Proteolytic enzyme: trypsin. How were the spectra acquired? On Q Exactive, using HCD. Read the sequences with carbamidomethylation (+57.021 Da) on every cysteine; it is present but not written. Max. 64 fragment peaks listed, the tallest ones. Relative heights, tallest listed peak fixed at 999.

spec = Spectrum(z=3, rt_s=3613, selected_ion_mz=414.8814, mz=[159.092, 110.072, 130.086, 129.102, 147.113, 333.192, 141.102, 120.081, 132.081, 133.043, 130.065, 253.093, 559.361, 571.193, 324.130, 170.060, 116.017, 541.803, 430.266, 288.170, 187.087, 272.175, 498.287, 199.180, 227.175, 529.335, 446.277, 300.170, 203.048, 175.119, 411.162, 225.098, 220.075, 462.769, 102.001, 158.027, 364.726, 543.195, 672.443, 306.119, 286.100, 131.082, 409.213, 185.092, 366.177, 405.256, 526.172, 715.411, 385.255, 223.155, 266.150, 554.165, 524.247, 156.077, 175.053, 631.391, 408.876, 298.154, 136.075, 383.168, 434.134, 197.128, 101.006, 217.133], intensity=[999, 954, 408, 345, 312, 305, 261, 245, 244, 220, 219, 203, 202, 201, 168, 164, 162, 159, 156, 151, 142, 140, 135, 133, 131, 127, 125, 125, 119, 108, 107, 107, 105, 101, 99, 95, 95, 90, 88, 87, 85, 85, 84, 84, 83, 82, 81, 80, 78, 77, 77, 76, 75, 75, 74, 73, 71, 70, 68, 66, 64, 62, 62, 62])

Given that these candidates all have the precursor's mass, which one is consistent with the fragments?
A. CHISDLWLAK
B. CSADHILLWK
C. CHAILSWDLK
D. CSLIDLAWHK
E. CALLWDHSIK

B, CSADHILLWK. Number of matched b and y ions: 2 for A, 12 for B, 3 for C, 3 for D and 2 for E.

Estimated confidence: very high, 99%
Fragment assignments: 147.11 is y1, 333.19 is y2, 446.28 is y3, 559.36 is y4, 672.44 is y5, 405.26 is y6++, 462.77 is y7++, 498.29 is y8++, 541.80 is y9++, 434.13 is b4, 571.19 is b5, 286.10 is b5++, 129.10 is y1-H2O, 130.09 is y1-NH3, 133.04 is a1, 220.08 is a2, 543.20 is a5, 408.88 is prec-H2O+++, 199.18 is IL-CO internal, 225.10 is DH-CO internal, 227.18 is IL internal, 253.09 is DH internal, 272.18 is LW-CO internal, 300.17 is LW internal, 324.13 is ADH internal, 366.18 is DHI internal, 411.16 is SADH internal, 110.07 is immonium H, 159.09 is immonium W, 409.21 is prec-H2O+++ M+1